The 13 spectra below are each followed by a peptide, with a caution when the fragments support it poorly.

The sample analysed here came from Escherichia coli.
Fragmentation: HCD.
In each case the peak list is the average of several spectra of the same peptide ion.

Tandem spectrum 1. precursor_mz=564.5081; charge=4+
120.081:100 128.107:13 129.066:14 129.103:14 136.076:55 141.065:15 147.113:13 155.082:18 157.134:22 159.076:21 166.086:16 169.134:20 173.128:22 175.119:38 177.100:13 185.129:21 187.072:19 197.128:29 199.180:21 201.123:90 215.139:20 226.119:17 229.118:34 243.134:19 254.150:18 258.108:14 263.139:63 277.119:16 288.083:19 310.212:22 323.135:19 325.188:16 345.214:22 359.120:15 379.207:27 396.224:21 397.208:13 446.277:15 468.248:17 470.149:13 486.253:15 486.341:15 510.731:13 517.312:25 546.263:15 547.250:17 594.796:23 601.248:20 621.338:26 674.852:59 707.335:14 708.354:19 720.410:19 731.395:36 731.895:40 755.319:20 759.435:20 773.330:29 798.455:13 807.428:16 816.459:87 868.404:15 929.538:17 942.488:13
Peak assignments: 147.113 y1, 942.488 y8, 187.072 b2, 129.103 y1-H2O, 159.076 a2, 120.081 F immonium, 136.076 Y immonium
Putative IDs:
- GEGEAEMLGFYEAMQNHTIK (0.60)
- none of these (0.40)

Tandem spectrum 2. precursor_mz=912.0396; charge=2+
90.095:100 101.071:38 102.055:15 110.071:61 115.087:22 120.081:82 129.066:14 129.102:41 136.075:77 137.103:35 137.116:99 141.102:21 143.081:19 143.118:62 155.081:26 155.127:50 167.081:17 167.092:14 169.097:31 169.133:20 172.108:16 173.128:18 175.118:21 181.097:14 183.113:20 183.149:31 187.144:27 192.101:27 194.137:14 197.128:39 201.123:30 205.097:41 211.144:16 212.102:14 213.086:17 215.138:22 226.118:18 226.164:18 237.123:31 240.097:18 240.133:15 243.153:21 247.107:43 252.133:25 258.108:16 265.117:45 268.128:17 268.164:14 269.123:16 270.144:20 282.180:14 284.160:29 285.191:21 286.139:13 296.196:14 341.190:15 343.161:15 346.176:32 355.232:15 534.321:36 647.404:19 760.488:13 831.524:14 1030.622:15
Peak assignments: 155.127 y1, 226.164 y2, 341.190 y3, 534.321 y5, 647.404 y6, 760.488 y7, 831.524 y8, 1030.622 y10, 137.116 y1-H2O, 143.118 a2, 101.071 Q immonium
Putative IDs:
- AVAAVNGPIAQALIGK[Label:13C(6)15N(2)]DAK[Label:13C(6)15N(2)] (0.90)
Bonds covered: 8 of 18
Protein's organism: Escherichia coli

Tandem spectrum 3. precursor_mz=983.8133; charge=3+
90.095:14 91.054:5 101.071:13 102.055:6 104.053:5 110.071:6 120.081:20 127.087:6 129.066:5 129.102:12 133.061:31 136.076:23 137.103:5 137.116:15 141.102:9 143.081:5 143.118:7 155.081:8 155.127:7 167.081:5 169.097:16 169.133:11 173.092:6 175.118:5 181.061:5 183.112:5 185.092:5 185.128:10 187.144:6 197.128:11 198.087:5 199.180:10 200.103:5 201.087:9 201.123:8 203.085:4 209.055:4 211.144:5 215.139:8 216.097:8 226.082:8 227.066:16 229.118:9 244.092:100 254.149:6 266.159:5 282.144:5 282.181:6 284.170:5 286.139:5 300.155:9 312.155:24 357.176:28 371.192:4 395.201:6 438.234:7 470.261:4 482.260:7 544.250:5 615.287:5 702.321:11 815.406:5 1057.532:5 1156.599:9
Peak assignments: 244.092 b2, 357.176 b3, 470.261 b4, 226.082 b2-H2O, 227.066 b2-NH3, 216.097 a2, 282.144 internal EAV-H2O, 300.155 internal EAV, 371.192 internal EAVA, 101.071 Q immonium, 102.055 E immonium, 104.053 M immonium
Putative IDs:
- DQIIEAVAAMS[GG]VMDVVELISAMEEK[GG] (0.60)
- none of these (0.40)

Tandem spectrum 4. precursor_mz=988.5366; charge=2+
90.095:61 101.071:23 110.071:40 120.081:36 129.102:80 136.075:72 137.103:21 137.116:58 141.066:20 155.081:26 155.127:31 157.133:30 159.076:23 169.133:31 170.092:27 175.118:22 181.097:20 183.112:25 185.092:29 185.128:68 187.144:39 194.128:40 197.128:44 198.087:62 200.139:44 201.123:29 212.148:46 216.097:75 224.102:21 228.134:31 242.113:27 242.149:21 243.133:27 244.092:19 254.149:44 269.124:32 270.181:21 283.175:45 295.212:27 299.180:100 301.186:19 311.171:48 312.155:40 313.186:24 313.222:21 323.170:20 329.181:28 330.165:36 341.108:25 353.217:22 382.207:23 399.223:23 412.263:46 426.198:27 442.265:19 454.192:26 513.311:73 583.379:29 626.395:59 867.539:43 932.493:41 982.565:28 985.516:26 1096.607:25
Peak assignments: 216.097 b3, 329.181 b4, 200.139 y2-H2O, 201.123 y2-NH3, 198.087 b3-H2O, 311.171 b4-H2O, 382.207 b5-H2O, 301.186 a4
Putative IDs:
- GGTLAGTTTLNNGAT[Methyl]LTLSGK[Methyl] (0.60)
- none of these (0.40)

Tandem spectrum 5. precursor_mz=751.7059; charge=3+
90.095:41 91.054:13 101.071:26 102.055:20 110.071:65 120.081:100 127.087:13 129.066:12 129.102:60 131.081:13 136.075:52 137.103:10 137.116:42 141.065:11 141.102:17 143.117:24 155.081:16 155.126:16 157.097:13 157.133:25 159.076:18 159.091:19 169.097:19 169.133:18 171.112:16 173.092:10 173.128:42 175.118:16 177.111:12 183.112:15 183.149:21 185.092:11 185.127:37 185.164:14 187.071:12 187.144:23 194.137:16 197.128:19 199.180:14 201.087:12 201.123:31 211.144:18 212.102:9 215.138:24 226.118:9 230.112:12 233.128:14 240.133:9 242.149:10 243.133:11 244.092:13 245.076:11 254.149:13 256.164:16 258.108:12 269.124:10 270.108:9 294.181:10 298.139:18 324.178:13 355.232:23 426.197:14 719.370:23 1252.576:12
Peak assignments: 1252.576 y11, 185.127 b2, 719.370 y6-NH3, 157.133 a2, 102.055 E immonium, 110.071 H immonium, 120.081 F immonium
Putative IDs:
- ALENALLEFPGC[Carbamidomethyl]AMVISHDR[Label:13C(6)15N(4)] (0.60)
- EIKDPRLGM[Oxidation]MTTVSGVEMSR (0.10)
- none of these (0.30)
The evidence is split between these peptides.

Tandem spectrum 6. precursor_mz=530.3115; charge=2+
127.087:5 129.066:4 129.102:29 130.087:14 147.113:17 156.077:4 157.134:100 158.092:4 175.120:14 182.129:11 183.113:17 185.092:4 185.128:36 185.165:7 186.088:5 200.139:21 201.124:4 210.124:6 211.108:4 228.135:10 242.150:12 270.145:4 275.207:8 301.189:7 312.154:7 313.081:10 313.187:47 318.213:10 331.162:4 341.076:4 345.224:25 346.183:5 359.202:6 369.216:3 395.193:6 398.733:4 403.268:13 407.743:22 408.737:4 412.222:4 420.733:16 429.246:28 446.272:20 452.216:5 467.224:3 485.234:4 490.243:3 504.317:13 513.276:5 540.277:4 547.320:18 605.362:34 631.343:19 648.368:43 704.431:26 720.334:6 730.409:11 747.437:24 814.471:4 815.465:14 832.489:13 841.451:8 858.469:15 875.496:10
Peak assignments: 147.113 y1, 318.213 y2, 446.272 y4, 547.320 y5, 648.368 y6, 747.437 y7, 875.496 y8, 185.128 b2, 313.187 b3, 129.102 y1-H2O, 130.087 y1-NH3, 301.189 y2-NH3, 429.246 y4-NH3, 631.343 y6-NH3, 730.409 y7-NH3, 858.469 y8-NH3, 157.134 a2, 129.066 internal GA, 183.113 internal VT-H2O, 200.139 internal QV-CO, 201.124 internal VT, 228.135 internal QV, 242.150 internal IQ, 331.162 internal TTGA
Putative IDs:
- AIQVTTGAK[Carbamyl]K (0.99)
Bonds covered: 7 of 9
Protein's organism: Escherichia coli

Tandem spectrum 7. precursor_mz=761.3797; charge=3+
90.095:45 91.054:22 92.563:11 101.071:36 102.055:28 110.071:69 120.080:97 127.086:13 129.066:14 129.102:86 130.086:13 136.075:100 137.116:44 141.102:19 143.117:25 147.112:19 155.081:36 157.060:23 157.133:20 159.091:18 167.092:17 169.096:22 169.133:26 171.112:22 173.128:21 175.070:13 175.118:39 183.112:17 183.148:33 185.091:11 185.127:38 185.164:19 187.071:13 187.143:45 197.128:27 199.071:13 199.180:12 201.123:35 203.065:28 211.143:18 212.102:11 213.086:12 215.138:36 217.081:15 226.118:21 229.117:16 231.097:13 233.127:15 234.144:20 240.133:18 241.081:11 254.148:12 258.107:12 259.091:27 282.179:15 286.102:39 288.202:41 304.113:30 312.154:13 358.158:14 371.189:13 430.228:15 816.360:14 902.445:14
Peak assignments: 147.112 y1, 234.144 y2, 203.065 b2, 304.113 b3, 129.102 y1-H2O, 130.086 y1-NH3, 286.102 b3-H2O, 175.070 a2, 102.055 E immonium
Putative IDs:
- SDTLEEVLSSSGEKSKEELSK (0.60)
- none of these (0.40)

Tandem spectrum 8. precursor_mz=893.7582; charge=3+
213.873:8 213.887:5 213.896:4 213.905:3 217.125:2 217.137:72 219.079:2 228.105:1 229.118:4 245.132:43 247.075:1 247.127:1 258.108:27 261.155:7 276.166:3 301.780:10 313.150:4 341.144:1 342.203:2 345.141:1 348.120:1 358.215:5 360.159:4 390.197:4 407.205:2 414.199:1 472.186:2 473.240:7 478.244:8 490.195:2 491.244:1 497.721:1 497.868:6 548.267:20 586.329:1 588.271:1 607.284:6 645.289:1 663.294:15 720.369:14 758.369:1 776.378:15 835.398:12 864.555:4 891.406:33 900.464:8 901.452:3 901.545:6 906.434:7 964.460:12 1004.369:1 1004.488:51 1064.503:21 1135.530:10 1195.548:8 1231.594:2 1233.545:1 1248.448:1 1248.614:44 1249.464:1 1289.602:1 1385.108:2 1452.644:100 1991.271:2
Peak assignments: 276.166 y2, 407.205 y3, 478.244 y4, 607.284 y5, 720.369 y6, 835.398 y7, 906.434 y8, 1064.503 y10, 1195.548 y11, 1452.644 y14, 258.108 b2, 345.141 internal TGAD, 348.120 internal DMT
Putative IDs:
- [Carboxymethyl]-AQLQEIAQT[Carboxymethyl]KAADMTGADIEAMTR (0.90)
Bonds covered: 11 of 23
Protein's organism: Escherichia coli

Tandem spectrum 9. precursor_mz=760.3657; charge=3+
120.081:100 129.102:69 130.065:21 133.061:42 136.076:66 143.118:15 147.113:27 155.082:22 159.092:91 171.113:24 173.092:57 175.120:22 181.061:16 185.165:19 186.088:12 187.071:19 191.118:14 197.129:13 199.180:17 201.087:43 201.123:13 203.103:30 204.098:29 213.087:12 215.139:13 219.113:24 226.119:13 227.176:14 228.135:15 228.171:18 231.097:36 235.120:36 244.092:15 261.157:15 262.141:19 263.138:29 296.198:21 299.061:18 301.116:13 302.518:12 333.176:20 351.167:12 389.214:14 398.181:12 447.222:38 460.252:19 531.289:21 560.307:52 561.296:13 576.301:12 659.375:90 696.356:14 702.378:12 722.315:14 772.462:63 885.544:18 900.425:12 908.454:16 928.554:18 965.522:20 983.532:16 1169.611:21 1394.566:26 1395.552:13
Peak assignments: 147.113 y1, 262.141 y2, 333.176 y3, 447.222 y4, 560.307 y5, 659.375 y6, 772.462 y7, 885.544 y8, 201.087 b2, 1394.566 b12, 129.102 y1-H2O, 173.092 a2, 301.116 internal NAD, 136.076 Y immonium, 1395.552 b12 iso1
Putative IDs:
- AEY[Nitro]TPHVDTGDYIIVLNADK (0.50)
- AEYTPHVDTGDY[Nitro]IIVLNADK (0.40)
Too few site-determining ions to place the modification firmly.
Protein's organism: Escherichia coli

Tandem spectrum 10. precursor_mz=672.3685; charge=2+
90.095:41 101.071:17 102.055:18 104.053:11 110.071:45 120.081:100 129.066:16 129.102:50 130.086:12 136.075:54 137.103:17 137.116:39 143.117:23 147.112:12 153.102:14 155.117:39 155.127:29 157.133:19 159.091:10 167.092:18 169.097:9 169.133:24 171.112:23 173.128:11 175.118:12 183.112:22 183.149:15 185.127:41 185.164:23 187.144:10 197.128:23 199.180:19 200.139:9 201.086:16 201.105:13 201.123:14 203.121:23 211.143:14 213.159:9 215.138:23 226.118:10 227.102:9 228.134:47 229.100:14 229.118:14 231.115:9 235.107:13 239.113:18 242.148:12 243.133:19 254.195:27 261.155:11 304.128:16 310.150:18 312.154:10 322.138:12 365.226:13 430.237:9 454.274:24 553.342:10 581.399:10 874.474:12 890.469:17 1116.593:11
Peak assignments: 155.127 y1, 254.195 y2, 454.274 y4, 553.342 y5, 874.474 y8, 1116.593 y10, 129.066 b2, 228.134 b3, 137.116 y1-H2O, 365.226 y3-H2O, 101.071 a2, 200.139 a3, 304.128 internal SSF-H2O, 322.138 internal SSF, 102.055 E immonium, 120.081 F immonium
Putative IDs:
- AGVLESSFVAEVK[Label:13C(6)15N(2)] (0.99)
Bonds covered: 7 of 12
Protein's organism: Escherichia coli

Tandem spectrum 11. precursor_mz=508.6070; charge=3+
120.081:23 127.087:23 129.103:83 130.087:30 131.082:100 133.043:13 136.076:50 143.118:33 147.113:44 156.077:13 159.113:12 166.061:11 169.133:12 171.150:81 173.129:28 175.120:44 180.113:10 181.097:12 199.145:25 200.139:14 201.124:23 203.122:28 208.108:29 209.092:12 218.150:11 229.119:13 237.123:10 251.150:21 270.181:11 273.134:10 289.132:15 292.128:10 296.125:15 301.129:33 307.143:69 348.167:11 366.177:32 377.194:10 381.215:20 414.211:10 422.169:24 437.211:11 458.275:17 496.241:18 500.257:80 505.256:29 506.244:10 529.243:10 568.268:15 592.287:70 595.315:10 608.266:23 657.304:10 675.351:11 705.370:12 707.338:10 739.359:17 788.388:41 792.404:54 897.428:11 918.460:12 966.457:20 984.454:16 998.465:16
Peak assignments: 147.113 y1, 218.150 y2, 381.215 y3, 496.241 y4, 595.315 y5, 739.359 y7, 897.428 y9, 984.454 y10, 199.145 b2, 270.181 b3, 129.103 y1-H2O, 130.087 y1-NH3, 200.139 y2-H2O, 201.124 y2-NH3, 966.457 y10-H2O, 171.150 a2, 136.076 Y immonium
Putative IDs:
- VVAVK[Carbamyl]SGTGSVDYAK (0.98)
Bonds covered: 10 of 14
Protein's organism: Escherichia coli

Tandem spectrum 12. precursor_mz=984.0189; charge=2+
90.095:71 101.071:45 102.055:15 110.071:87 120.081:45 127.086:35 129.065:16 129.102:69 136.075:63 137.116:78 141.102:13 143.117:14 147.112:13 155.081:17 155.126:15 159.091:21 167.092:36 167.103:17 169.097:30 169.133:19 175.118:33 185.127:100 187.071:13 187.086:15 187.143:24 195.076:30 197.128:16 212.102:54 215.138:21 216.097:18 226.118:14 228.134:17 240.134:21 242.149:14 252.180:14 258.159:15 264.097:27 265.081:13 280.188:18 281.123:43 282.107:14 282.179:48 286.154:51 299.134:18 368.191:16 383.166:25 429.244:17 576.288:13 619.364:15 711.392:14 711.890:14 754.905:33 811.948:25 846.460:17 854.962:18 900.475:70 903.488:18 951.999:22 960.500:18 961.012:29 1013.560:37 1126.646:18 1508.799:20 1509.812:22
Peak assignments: 212.102 b2, 299.134 b3, 195.076 b2-NH3, 281.123 b3-H2O, 282.107 b3-NH3, 110.071 H immonium
Putative IDs:
- NPSISTH[Carbamidomethyl]LLGSNASSVIR[Carbamidomethyl] (0.60)
- none of these (0.40)

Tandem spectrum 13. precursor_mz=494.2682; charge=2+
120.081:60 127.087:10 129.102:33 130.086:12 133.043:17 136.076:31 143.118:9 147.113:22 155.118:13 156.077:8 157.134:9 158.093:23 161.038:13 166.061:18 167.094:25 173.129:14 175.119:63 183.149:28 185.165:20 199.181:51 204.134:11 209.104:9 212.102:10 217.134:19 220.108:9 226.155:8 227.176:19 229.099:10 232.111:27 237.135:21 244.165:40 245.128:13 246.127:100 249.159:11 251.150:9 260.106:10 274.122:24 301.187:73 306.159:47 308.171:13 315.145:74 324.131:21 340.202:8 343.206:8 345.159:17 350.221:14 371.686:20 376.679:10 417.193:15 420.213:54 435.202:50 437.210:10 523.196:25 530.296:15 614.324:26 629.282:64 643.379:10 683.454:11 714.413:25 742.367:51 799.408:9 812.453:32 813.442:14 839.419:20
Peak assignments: 147.113 y1, 204.134 y2, 301.187 y3, 530.296 y6, 643.379 y7, 714.413 y8, 274.122 b2, 345.159 b3, 129.102 y1-H2O, 130.086 y1-NH3, 133.043 a1, 246.127 a2
Putative IDs:
- C[Carbamidomethyl]IALAGTPGK (0.99)
Bonds covered: 6 of 9
Protein's organism: Escherichia coli